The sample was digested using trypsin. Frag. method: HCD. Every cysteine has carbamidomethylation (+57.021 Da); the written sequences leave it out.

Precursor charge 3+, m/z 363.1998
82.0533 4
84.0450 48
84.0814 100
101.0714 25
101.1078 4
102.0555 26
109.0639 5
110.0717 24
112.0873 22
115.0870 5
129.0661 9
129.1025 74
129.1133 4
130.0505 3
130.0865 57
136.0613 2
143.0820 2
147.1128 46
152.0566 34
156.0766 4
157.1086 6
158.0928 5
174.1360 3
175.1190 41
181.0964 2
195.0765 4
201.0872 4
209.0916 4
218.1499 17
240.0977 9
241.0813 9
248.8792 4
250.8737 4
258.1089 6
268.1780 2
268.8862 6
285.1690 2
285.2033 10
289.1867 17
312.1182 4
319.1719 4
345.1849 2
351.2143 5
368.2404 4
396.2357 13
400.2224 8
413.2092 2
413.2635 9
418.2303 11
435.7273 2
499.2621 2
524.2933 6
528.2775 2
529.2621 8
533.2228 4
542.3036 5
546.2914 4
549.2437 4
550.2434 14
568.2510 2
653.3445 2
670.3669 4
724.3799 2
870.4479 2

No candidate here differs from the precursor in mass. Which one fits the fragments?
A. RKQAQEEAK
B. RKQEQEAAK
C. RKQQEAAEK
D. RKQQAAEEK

B fits best.

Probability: 99%
Peak identities: 147.11 is y1 | 218.15 is y2 | 289.19 is y3 | 418.23 is y4 | 546.29 is y5 | 285.20 is b2 | 413.26 is b3 | 542.30 is b4 | 670.37 is b5 | 870.45 is b7 | 435.73 is b7++ | 129.10 is y1-H2O | 130.09 is y1-NH3 | 400.22 is y4-H2O | 528.28 is y5-H2O | 529.26 is y5-NH3 | 268.18 is b2-NH3 | 396.24 is b3-NH3 | 524.29 is b4-H2O | 653.34 is b5-NH3 | 129.11 is a1 | 84.05 is E-H2O immonium | 84.08 is K-NH3 immonium | 101.07 is Q immonium | 101.11 is K immonium | 102.06 is E immonium | 112.09 is R-NH3 immonium